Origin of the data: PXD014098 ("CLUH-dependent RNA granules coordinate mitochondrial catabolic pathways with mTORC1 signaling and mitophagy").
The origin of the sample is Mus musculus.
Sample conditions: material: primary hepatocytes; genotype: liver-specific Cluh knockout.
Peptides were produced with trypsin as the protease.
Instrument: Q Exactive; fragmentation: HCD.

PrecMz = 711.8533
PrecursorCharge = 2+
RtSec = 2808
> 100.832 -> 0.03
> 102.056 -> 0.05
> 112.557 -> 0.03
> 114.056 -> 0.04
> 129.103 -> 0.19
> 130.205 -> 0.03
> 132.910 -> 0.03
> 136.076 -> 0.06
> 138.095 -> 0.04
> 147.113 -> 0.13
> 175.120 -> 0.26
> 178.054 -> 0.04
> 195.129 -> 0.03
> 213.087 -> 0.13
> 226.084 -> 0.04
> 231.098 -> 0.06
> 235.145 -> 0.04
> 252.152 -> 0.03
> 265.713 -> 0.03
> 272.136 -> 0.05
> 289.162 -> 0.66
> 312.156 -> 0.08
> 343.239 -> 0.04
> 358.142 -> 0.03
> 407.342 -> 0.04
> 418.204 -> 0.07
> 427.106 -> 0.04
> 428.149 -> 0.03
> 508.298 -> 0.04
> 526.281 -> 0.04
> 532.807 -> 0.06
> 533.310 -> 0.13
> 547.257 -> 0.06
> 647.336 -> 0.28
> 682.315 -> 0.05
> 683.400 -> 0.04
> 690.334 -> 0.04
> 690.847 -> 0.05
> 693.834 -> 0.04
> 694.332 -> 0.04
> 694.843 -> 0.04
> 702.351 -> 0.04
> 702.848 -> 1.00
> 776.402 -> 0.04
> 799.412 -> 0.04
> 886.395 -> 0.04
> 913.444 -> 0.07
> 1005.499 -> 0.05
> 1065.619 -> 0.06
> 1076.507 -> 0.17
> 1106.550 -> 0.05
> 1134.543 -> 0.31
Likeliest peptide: ETVYNLREENR (99%)
Modifications: none
Formula: C59H95N19O22
Matched intensity: 68%
From protein: Golgi integral membrane protein 4 (Golim4, Q8BXA1)
Neutral mass: 1421.692 Da
Peak assignments: 702.848 precursor-H2O++, 289.162 y2, 1134.543 b9, 647.336 y10++, 175.120 y1, 1076.507 y8-NH3, 213.087 b2-H2O, 312.156 b3-H2O, 418.204 y3, 913.444 y7-NH3, 136.076 imm(Y), 231.098 b2, 547.257 y4, 102.056 a1, 1005.499 b8, 272.136 y2-NH3, 1106.550 a9, 799.412 y6-NH3, 702.351 b6-H2O